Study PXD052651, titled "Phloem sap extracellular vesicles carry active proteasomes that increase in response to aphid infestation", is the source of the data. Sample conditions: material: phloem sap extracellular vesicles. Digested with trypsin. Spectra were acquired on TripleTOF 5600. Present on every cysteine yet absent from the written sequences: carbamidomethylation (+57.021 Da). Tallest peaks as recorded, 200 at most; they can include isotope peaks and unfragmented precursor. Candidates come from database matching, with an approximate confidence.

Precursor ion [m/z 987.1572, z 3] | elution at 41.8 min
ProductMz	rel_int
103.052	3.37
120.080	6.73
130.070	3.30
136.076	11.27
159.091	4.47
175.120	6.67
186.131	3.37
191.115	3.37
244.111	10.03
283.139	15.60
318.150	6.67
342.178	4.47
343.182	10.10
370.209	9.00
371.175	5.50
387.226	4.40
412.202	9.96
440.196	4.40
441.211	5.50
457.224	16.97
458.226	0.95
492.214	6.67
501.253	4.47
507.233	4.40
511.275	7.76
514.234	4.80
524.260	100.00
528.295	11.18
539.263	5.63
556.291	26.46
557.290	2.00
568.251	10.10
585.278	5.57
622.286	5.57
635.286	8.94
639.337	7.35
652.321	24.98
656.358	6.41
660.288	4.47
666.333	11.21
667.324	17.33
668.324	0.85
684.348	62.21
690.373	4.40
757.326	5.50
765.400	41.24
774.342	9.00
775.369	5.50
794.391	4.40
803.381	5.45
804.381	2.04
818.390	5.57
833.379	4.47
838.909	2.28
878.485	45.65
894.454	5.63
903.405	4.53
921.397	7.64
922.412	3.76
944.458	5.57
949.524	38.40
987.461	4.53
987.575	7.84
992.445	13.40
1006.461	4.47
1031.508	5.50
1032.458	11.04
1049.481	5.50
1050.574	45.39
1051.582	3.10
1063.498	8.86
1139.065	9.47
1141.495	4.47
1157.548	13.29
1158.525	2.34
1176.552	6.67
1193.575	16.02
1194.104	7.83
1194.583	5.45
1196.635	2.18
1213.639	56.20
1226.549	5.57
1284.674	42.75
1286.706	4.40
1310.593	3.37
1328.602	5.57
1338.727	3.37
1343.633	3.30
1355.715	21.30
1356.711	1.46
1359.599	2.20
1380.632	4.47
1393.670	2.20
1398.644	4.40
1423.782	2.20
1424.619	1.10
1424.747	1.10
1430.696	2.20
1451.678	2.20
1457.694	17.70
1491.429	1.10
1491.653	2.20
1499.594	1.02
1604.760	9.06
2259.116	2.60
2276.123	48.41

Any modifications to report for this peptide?
No, nothing to report.

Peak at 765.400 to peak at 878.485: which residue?
It works out to 113.085, which fits leucine or isoleucine (L/I) (residue mass 113.084).

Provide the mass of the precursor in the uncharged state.
2958.450 Da, the result of (m/z minus 1.00728) times 3.

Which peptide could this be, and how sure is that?
WGVNVQPYSGSPANFAAYTALLQPHDR (99%)

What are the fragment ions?
  120.08 Imm-F
  136.08 Imm-Y
  159.09 Imm-W
  175.12 y1
  244.11 b2
  318.15 y5-NH3++
  342.18 internal-NVQ
  343.18 b3
  370.21 internal-GVNV
  440.20 b4-NH3
  457.22 b4
  458.23 b4 isotope
  492.21 internal-PYSGS
  507.23 y4-NH3
  524.26 y4
  528.30 a5
  539.26 b5-NH3
  556.29 b5
  557.29 b5 isotope
  635.29 y5-NH3
  652.32 y5
  656.36 a6
  666.33 b6-H2O
  667.32 b6-NH3
  668.32 b6-NH3 isotope
  684.35 b6
  765.40 y6
  878.49 y7
  944.46 b8
  949.52 y8
  1031.51 b9
  1050.57 y9
  1051.58 y9 isotope
  1157.55 b11-H2O
  1158.53 b11-NH3
  1193.58 y22-H2O++
  1194.10 y22-NH3++
  1196.64 y10-NH3
  1213.64 y10
  1284.67 y11
  1343.63 b13
  1355.72 y12
  1356.71 y12 isotope
  1457.69 b14
  1604.76 b15
  2259.12 y21-NH3
  2276.12 y21